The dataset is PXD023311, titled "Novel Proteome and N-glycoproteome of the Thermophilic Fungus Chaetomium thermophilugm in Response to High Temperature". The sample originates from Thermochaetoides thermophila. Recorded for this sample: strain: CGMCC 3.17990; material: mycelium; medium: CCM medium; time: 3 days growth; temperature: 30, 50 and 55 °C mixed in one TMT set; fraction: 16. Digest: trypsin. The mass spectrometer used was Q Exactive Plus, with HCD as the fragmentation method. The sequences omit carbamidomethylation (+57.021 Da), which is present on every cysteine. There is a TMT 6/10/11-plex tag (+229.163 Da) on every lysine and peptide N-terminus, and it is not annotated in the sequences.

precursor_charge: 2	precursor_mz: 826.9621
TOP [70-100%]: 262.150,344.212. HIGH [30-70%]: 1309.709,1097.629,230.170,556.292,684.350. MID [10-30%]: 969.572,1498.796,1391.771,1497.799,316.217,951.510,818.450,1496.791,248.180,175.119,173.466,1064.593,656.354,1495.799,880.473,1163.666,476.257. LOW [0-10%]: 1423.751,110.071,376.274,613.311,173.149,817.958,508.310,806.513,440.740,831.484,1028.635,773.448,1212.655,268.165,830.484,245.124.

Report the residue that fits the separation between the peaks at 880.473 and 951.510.
Here the gap is 71.037, a match for alanine (A) with its residue mass of 71.037.

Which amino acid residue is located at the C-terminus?
R = arginine.

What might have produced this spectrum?
NPDGAPVALVIDSR - 0.99

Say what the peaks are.
262.150: y2
344.212: b1
1309.709: y13
1097.629: y11
230.170: cleaved tag
556.292: b3
684.350: b5
969.572: y9
1391.771: b12
316.217: a1
951.510: b8
818.450: prec-NH3^2
175.119: y1
1064.593: b9
656.354: a5
880.473: b7
1163.666: b10
613.311: b4
817.958: prec-H2O^2
773.448: y7
1212.655: y12
268.165: APV internal
245.124: y2-NH3

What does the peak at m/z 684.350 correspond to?
Ion b5 is the peak at m/z 684.350: the first 5 residues (NPDGA), charge 1+.

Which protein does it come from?
Aspartyl-tRNA synthetase-like protein (CTHT_0060810, G0SF50, Chaetomium thermophilum), residues 400 to 413.

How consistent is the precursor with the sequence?
The calculated m/z equals 826.9621; accordingly, the error equals 0.0 ppm.